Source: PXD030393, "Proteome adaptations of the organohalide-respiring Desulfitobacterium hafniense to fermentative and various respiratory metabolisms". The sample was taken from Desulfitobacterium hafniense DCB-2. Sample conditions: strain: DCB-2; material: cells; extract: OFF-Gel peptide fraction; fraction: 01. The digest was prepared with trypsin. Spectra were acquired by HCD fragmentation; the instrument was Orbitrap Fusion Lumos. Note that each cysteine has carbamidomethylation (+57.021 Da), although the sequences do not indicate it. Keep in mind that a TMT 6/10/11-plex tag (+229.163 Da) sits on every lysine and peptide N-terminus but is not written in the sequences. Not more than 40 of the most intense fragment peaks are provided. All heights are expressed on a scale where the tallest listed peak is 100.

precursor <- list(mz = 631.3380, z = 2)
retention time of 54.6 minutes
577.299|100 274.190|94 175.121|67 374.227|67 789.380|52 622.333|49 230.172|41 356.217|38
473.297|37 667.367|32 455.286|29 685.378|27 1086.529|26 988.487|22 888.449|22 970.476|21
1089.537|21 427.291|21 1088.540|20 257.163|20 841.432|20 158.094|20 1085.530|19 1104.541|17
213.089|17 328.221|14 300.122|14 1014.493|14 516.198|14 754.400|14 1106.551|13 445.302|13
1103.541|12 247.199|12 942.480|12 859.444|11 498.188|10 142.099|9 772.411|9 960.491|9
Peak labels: nothing assigned
Peptide matches: unidentified